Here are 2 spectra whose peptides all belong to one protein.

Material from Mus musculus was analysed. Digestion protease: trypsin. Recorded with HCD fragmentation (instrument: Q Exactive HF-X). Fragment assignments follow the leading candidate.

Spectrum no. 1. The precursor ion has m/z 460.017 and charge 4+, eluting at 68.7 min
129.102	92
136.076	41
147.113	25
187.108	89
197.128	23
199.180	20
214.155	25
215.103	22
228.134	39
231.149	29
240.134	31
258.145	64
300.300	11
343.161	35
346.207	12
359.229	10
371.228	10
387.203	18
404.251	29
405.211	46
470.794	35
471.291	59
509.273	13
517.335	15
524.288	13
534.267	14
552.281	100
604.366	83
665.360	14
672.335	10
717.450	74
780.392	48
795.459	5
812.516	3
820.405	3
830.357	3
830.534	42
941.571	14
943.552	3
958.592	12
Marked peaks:
m/z 129.10: y1-H2O
m/z 147.11: y1
m/z 187.11: internal-DV-CO
m/z 215.10: internal-DV
m/z 228.13: internal-VQ
m/z 240.13: b2-H2O
m/z 258.15: b2
m/z 343.16: internal-DVQ
m/z 359.23: y6^2
m/z 371.23: internal-LKE
m/z 387.20: b3-H2O
m/z 404.25: y3
m/z 405.21: b3
m/z 470.79: y8-H2O^2
m/z 471.29: y8-NH3^2
m/z 517.34: y4
m/z 524.29: a4
m/z 534.27: b4-H2O
m/z 552.28: b4
m/z 604.37: y5
m/z 665.36: b5
m/z 717.45: y6
m/z 780.39: b6
m/z 830.53: y7
m/z 941.57: y8-NH3
m/z 958.59: y8
Interpretation: KEFFLDVQILSLKEK
Match confidence: 0.99
Other contenders: n/a

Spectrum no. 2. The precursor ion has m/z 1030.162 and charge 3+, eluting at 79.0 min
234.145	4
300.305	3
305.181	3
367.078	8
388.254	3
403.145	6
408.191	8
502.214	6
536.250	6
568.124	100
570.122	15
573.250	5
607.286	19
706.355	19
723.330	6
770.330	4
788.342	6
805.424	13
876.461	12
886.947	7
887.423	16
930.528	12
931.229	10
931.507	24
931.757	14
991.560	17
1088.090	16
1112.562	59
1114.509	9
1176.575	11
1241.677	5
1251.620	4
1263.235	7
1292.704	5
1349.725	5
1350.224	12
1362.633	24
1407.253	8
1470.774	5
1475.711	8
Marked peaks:
m/z 234.15: y2
m/z 305.18: y3
m/z 403.15: b4
m/z 408.19: y4
m/z 502.21: b5
m/z 536.25: y5
m/z 573.25: b6
m/z 607.29: y6
m/z 706.36: y7
m/z 770.33: b8-H2O
m/z 788.34: b8
m/z 805.42: y8
m/z 876.46: y9
m/z 886.95: y18^2
m/z 1114.51: b12-H2O
m/z 1176.58: y12
m/z 1362.63: y14
m/z 1475.71: y15
Interpretation: TDADVASQVSSAPSPSLLGEDGQAVVAQCASK
Match confidence: 0.99
Other contenders: n/a

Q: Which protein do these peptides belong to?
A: PWWP domain-containing DNA repair factor 3A (Pwwp3a, Q6DID5).

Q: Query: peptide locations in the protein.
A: KEFFLDVQILSLKEK (34-48), TDADVASQVSSAPSPSLLGEDGQAVVAQCASK (123-154).

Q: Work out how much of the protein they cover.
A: Out of 682 residues, 47; that is 7%.